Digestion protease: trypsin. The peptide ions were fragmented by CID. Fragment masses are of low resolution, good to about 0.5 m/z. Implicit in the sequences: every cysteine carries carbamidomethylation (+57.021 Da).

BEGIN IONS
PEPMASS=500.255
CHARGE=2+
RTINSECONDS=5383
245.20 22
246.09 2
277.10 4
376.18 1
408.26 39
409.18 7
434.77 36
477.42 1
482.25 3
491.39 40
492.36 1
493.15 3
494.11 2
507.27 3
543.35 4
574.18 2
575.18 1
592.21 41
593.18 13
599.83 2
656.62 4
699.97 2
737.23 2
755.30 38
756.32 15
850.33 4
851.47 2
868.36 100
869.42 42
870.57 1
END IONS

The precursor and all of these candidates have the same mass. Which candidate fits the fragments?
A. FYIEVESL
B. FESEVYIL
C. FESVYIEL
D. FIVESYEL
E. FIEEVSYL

Candidate B.

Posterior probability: 99%
Assigned peaks: 245.20 y2 +IL | 408.26 y3 +Y | 507.27 y4 +V | 277.10 b2 +FE | 493.15 b4 +SE | 592.21 b5 +V | 755.30 b6 +Y | 868.36 b7 +I | 574.18 b5-H2O | 850.33 b7-H2O | 491.39 prec-H2O++ | 409.18 y3 iso1 | 593.18 b5 iso1 | 756.32 b6 iso1 | 851.47 b7-H2O iso1 | 869.42 b7 iso1